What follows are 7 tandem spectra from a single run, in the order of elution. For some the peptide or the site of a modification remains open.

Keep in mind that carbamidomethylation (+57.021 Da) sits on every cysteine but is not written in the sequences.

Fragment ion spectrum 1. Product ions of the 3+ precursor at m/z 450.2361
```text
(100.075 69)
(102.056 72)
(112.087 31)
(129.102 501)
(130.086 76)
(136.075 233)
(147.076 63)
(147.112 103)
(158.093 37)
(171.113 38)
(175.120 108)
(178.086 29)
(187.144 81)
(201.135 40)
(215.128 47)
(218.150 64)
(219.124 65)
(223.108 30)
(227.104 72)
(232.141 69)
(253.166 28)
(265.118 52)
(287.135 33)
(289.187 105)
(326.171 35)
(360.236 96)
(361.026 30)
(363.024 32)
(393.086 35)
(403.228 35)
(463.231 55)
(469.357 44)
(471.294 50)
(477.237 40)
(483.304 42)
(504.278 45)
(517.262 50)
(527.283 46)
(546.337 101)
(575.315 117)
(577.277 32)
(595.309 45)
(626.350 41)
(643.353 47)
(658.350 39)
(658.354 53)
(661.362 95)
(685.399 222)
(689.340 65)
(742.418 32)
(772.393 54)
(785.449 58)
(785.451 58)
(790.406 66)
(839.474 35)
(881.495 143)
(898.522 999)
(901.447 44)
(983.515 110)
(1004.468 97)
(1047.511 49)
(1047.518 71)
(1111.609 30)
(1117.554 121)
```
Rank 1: ATKPEVM[Oxidation]ATNAAK selected as M+1 (confidence 0.90)
What each peak is:
```text
(100.075 69) ?
(102.056 72) imm(E)
(112.087 31) ?
(129.102 501) y1-H2O
(130.086 76) y1-NH3
(136.075 233) ?
(147.076 63) ?
(147.112 103) y1
(158.093 37) ?
(171.113 38) ?
(175.120 108) ?
(178.086 29) ?
(187.144 81) ?
(201.135 40) ?
(215.128 47) ?
(218.150 64) y2
(219.124 65) ?
(223.108 30) ?
(227.104 72) ?
(232.141 69) ?
(253.166 28) ?
(265.118 52) ?
(287.135 33) ?
(289.187 105) y3
(326.171 35) ?
(360.236 96) ?
(361.026 30) ?
(363.024 32) ?
(393.086 35) ?
(403.228 35) y4
(463.231 55) ?
(469.357 44) ?
(471.294 50) ?
(477.237 40) ?
(483.304 42) ?
(504.278 45) y5
(517.262 50) ?
(527.283 46) b5
(546.337 101) ?
(575.315 117) y6
(577.277 32) ?
(595.309 45) ?
(626.350 41) b6
(643.353 47) ?
(658.350 39) y7-CH4SO
(658.354 53) ?
(661.362 95) ?
(685.399 222) ?
(689.340 65) ?
(742.418 32) ?
(772.393 54) ?
(785.449 58) ?
(785.451 58) ?
(790.406 66) ?
(839.474 35) ?
(881.495 143) ?
(898.522 999) ?
(901.447 44) ?
(983.515 110) y10-CH4SO
(1004.468 97) ?
(1047.511 49) y10
(1047.518 71) ?
(1111.609 30) y11-CH4SO
(1117.554 121) ?
```

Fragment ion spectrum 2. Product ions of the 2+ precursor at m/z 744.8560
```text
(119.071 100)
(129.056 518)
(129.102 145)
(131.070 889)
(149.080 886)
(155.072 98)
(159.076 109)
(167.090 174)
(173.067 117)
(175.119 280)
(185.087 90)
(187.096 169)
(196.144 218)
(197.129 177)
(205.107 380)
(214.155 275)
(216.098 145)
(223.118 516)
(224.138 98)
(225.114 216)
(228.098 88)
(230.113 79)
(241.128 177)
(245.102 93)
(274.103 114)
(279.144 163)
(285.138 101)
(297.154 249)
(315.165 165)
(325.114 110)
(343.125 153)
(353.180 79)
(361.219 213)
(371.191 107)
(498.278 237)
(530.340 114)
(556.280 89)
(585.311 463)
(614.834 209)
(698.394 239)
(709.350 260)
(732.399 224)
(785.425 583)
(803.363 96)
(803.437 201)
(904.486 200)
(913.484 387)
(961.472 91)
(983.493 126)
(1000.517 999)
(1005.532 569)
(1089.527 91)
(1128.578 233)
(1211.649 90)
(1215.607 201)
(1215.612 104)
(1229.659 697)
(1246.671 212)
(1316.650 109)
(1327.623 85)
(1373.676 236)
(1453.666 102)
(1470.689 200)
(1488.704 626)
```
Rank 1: N[Deamidated]GTSQSQSLSHSVR (confidence 0.98)
What each peak is:
```text
(119.071 100) ?
(129.056 518) ?
(129.102 145) ?
(131.070 889) ?
(149.080 886) ?
(155.072 98) ?
(159.076 109) ?
(167.090 174) ?
(173.067 117) ?
(175.119 280) y1
(185.087 90) ?
(187.096 169) ?
(196.144 218) ?
(197.129 177) ?
(205.107 380) ?
(214.155 275) ?
(216.098 145) ?
(223.118 516) ?
(224.138 98) ?
(225.114 216) ?
(228.098 88) ?
(230.113 79) ?
(241.128 177) ?
(245.102 93) ?
(274.103 114) b3
(279.144 163) ?
(285.138 101) ?
(297.154 249) ?
(315.165 165) ?
(325.114 110) ?
(343.125 153) b4-H2O
(353.180 79) ?
(361.219 213) y3
(371.191 107) ?
(498.278 237) y4
(530.340 114) ?
(556.280 89) y10-NH3²⁺
(585.311 463) y5
(614.834 209) ?
(698.394 239) y6
(709.350 260) ?
(732.399 224) ?
(785.425 583) y7
(803.363 96) ?
(803.437 201) ?
(904.486 200) ?
(913.484 387) y8
(961.472 91) ?
(983.493 126) y9-NH3
(1000.517 999) y9
(1005.532 569) ?
(1089.527 91) ?
(1128.578 233) y10
(1211.649 90) ?
(1215.607 201) y11
(1215.612 104) ?
(1229.659 697) ?
(1246.671 212) ?
(1316.650 109) y12
(1327.623 85) ?
(1373.676 236) y13
(1453.666 102) ?
(1470.689 200) ?
(1488.704 626) precursor
```

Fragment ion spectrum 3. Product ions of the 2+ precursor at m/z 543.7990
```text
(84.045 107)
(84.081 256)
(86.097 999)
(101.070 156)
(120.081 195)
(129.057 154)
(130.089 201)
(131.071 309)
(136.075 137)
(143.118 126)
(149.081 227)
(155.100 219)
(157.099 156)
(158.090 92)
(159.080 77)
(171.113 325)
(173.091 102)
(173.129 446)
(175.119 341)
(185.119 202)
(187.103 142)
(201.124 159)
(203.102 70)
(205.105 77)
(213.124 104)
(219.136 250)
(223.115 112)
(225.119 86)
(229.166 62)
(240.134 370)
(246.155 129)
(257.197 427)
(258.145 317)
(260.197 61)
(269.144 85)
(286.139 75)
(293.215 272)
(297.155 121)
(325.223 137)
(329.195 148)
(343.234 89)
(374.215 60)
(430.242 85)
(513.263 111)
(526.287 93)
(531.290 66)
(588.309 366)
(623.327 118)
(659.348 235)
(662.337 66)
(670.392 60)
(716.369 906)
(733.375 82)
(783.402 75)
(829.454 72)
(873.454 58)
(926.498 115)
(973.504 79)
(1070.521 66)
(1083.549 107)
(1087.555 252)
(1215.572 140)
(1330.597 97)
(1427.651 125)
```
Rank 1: LGSIGAGTTPGR (confidence 0.99)
What each peak is:
```text
(84.045 107) ?
(84.081 256) ?
(86.097 999) imm(L/I)
(101.070 156) ?
(120.081 195) ?
(129.057 154) ?
(130.089 201) ?
(131.071 309) ?
(136.075 137) ?
(143.118 126) a2
(149.081 227) ?
(155.100 219) ?
(157.099 156) ?
(158.090 92) y1-NH3
(159.080 77) ?
(171.113 325) b2
(173.091 102) ?
(173.129 446) ?
(175.119 341) y1
(185.119 202) ?
(187.103 142) ?
(201.124 159) ?
(203.102 70) ?
(205.105 77) ?
(213.124 104) ?
(219.136 250) ?
(223.115 112) ?
(225.119 86) ?
(229.166 62) ?
(240.134 370) b3-H2O
(246.155 129) ?
(257.197 427) ?
(258.145 317) b3
(260.197 61) ?
(269.144 85) ?
(286.139 75) ?
(293.215 272) ?
(297.155 121) ?
(325.223 137) ?
(329.195 148) y3
(343.234 89) ?
(374.215 60) ?
(430.242 85) y4
(513.263 111) ?
(526.287 93) ?
(531.290 66) y5
(588.309 366) y6
(623.327 118) ?
(659.348 235) y7
(662.337 66) ?
(670.392 60) ?
(716.369 906) y8
(733.375 82) ?
(783.402 75) ?
(829.454 72) y9
(873.454 58) ?
(926.498 115) ?
(973.504 79) y11
(1070.521 66) ?
(1083.549 107) ?
(1087.555 252) ?
(1215.572 140) ?
(1330.597 97) ?
(1427.651 125) ?
```

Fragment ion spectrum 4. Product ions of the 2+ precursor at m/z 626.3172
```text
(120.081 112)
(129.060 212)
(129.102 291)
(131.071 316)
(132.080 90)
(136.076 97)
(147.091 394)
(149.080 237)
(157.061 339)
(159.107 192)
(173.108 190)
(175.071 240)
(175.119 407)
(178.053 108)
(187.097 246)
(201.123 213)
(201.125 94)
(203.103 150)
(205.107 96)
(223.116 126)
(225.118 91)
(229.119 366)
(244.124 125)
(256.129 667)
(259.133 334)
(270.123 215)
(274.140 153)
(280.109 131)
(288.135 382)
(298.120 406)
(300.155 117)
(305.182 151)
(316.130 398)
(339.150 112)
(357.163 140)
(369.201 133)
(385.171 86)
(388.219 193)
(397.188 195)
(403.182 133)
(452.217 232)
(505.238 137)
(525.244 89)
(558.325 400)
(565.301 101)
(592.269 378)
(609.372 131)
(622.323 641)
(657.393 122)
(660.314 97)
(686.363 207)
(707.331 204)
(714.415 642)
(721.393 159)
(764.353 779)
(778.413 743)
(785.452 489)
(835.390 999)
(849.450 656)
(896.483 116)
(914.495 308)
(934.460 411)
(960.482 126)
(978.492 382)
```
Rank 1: SSVEAGVGLM[Oxidation]GTK (confidence 0.99)
What each peak is:
```text
(120.081 112) ?
(129.060 212) ?
(129.102 291) y1-H2O
(131.071 316) ?
(132.080 90) ?
(136.076 97) ?
(147.091 394) ?
(149.080 237) ?
(157.061 339) b2-H2O
(159.107 192) ?
(173.108 190) ?
(175.071 240) b2
(175.119 407) ?
(178.053 108) ?
(187.097 246) ?
(201.123 213) ?
(201.125 94) ?
(203.103 150) ?
(205.107 96) ?
(223.116 126) ?
(225.118 91) ?
(229.119 366) ?
(244.124 125) ?
(256.129 667) b3-H2O
(259.133 334) ?
(270.123 215) ?
(274.140 153) b3
(280.109 131) ?
(288.135 382) ?
(298.120 406) ?
(300.155 117) int(VEA)
(305.182 151) y3
(316.130 398) ?
(339.150 112) ?
(357.163 140) ?
(369.201 133) ?
(385.171 86) b4-H2O
(388.219 193) y4-CH4SO
(397.188 195) ?
(403.182 133) b4
(452.217 232) y4
(505.238 137) ?
(525.244 89) ?
(558.325 400) y6-CH4SO
(565.301 101) y5
(592.269 378) ?
(609.372 131) ?
(622.323 641) y6
(657.393 122) y7-CH4SO
(660.314 97) ?
(686.363 207) ?
(707.331 204) ?
(714.415 642) y8-CH4SO
(721.393 159) y7
(764.353 779) ?
(778.413 743) y8
(785.452 489) y9-CH4SO
(835.390 999) ?
(849.450 656) y9
(896.483 116) ?
(914.495 308) y10-CH4SO
(934.460 411) ?
(960.482 126) y10-H2O
(978.492 382) y10
```

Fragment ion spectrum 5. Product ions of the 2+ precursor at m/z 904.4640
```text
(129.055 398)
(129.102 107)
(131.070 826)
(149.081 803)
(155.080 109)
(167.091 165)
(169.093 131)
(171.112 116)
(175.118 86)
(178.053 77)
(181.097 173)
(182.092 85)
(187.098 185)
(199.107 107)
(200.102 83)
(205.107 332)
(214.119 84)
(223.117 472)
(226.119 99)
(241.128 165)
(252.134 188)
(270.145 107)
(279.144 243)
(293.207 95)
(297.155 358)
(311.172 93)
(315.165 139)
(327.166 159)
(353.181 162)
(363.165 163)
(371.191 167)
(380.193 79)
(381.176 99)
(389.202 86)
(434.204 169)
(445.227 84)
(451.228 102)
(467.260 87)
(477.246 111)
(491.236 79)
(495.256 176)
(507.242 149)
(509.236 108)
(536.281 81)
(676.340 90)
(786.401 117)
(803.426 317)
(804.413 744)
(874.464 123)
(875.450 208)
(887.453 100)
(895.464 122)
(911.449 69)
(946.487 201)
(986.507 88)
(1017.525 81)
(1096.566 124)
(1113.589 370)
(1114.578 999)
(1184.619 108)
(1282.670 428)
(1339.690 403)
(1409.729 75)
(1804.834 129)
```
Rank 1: QAPTAGPAPAAAPTVTSN[Deamidated]GK (confidence 0.80)
What each peak is:
```text
(129.055 398) ?
(129.102 107) y1-H2O
(131.070 826) ?
(149.081 803) ?
(155.080 109) ?
(167.091 165) ?
(169.093 131) ?
(171.112 116) ?
(175.118 86) ?
(178.053 77) ?
(181.097 173) ?
(182.092 85) b2-H2O
(187.098 185) ?
(199.107 107) ?
(200.102 83) b2
(205.107 332) ?
(214.119 84) int(AAA)
(223.117 472) ?
(226.119 99) int(AGP)
(241.128 165) ?
(252.134 188) int(APT-H2O)
(270.145 107) int(APT)
(279.144 243) b3-H2O
(293.207 95) ?
(297.155 358) b3
(311.172 93) int(APAA)
(315.165 139) ?
(327.166 159) int(PTAG)
(353.181 162) ?
(363.165 163) ?
(371.191 167) ?
(380.193 79) b4-H2O
(381.176 99) b4-NH3
(389.202 86) int(TVTS)
(434.204 169) ?
(445.227 84) ?
(451.228 102) b5-H2O
(467.260 87) ?
(477.246 111) ?
(491.236 79) ?
(495.256 176) int(PTAGPA)
(507.242 149) y5
(509.236 108) b6-NH3
(536.281 81) ?
(676.340 90) b8-H2O
(786.401 117) y8-H2O
(803.426 317) ?
(804.413 744) y8
(874.464 123) ?
(875.450 208) y9
(887.453 100) ?
(895.464 122) precursor-H2O²⁺
(911.449 69) ?
(946.487 201) y10
(986.507 88) b12-H2O
(1017.525 81) y11
(1096.566 124) y12-H2O
(1113.589 370) ?
(1114.578 999) y12
(1184.619 108) b14-H2O
(1282.670 428) y14
(1339.690 403) y15
(1409.729 75) ?
(1804.834 129) ?
```

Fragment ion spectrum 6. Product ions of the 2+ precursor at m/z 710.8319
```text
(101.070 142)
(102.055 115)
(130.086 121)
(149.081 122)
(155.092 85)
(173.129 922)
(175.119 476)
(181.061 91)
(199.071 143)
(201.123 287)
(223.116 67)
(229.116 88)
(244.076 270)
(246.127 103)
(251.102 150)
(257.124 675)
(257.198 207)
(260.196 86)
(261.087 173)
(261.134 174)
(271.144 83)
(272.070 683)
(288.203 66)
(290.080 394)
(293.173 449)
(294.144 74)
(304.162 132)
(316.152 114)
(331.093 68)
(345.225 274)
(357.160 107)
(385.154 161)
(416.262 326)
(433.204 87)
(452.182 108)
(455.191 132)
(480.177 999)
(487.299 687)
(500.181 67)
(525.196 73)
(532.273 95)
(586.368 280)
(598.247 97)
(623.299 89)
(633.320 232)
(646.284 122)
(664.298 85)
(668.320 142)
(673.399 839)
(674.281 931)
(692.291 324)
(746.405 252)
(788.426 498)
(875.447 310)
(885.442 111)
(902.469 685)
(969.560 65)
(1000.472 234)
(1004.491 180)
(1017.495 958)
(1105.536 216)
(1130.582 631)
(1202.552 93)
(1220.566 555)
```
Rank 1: ECLDNDSVAAGIR selected as M+1 (confidence 0.99)
What each peak is:
```text
(101.070 142) ?
(102.055 115) a1
(130.086 121) ?
(149.081 122) ?
(155.092 85) ?
(173.129 922) ?
(175.119 476) y1
(181.061 91) ?
(199.071 143) ?
(201.123 287) int(LD-CO)
(223.116 67) ?
(229.116 88) int(LD)
(244.076 270) ?
(246.127 103) ?
(251.102 150) ?
(257.124 675) ?
(257.198 207) ?
(260.196 86) ?
(261.087 173) ?
(261.134 174) ?
(271.144 83) ?
(272.070 683) b2-H2O
(288.203 66) y2
(290.080 394) b2
(293.173 449) ?
(294.144 74) ?
(304.162 132) ?
(316.152 114) ?
(331.093 68) ?
(345.225 274) y3
(357.160 107) ?
(385.154 161) b3-H2O
(416.262 326) y4
(433.204 87) ?
(452.182 108) ?
(455.191 132) ?
(480.177 999) ?
(487.299 687) y5
(500.181 67) b4-H2O
(525.196 73) ?
(532.273 95) ?
(586.368 280) y6
(598.247 97) ?
(623.299 89) ?
(633.320 232) ?
(646.284 122) ?
(664.298 85) ?
(668.320 142) ?
(673.399 839) y7
(674.281 931) ?
(692.291 324) ?
(746.405 252) ?
(788.426 498) y8
(875.447 310) ?
(885.442 111) y9-NH3
(902.469 685) y9
(969.560 65) ?
(1000.472 234) y10-NH3
(1004.491 180) ?
(1017.495 958) y10
(1105.536 216) ?
(1130.582 631) y11
(1202.552 93) ?
(1220.566 555) ?
```

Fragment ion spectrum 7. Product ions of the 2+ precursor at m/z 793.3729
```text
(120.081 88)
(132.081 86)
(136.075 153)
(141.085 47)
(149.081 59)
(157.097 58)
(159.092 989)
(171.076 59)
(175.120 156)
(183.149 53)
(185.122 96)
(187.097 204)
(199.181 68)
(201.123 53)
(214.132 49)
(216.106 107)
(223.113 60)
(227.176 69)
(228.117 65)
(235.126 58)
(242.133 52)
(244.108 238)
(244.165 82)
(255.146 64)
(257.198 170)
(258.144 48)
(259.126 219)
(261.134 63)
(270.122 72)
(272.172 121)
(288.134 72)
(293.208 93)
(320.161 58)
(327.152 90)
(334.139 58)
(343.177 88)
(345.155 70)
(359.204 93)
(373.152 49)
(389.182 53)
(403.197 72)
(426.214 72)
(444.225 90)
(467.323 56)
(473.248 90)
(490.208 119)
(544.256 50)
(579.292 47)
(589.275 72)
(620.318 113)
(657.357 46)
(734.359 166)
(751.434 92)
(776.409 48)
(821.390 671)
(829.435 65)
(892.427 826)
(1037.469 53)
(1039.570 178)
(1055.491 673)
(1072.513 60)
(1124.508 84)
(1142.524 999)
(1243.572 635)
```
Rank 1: VGWTSYASNFNSPR (confidence 0.99)
What each peak is:
```text
(120.081 88) imm(F)
(132.081 86) ?
(136.075 153) imm(Y)
(141.085 47) ?
(149.081 59) ?
(157.097 58) b2
(159.092 989) imm(W)
(171.076 59) ?
(175.120 156) y1
(183.149 53) ?
(185.122 96) ?
(187.097 204) ?
(199.181 68) ?
(201.123 53) ?
(214.132 49) ?
(216.106 107) ?
(223.113 60) ?
(227.176 69) ?
(228.117 65) ?
(235.126 58) ?
(242.133 52) ?
(244.108 238) int(GW)
(244.165 82) ?
(255.146 64) y2-NH3
(257.198 170) ?
(258.144 48) ?
(259.126 219) ?
(261.134 63) ?
(270.122 72) int(WT-H2O)
(272.172 121) y2
(288.134 72) int(WT)
(293.208 93) ?
(320.161 58) ?
(327.152 90) ?
(334.139 58) ?
(343.177 88) b3
(345.155 70) int(GWT)
(359.204 93) y3
(373.152 49) ?
(389.182 53) ?
(403.197 72) ?
(426.214 72) b4-H2O
(444.225 90) b4
(467.323 56) ?
(473.248 90) y4
(490.208 119) ?
(544.256 50) ?
(579.292 47) ?
(589.275 72) ?
(620.318 113) y5
(657.357 46) ?
(734.359 166) y6
(751.434 92) ?
(776.409 48) ?
(821.390 671) y7
(829.435 65) ?
(892.427 826) y8
(1037.469 53) ?
(1039.570 178) ?
(1055.491 673) y9
(1072.513 60) ?
(1124.508 84) y10-H2O
(1142.524 999) y10
(1243.572 635) y11
```

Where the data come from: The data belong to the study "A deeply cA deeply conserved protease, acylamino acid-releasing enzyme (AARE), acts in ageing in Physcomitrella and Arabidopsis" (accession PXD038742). Conditions of this sample: organism: Physcomitrella patens. Proteolysis: trypsin. What were the spectra measured on? Q Exactive.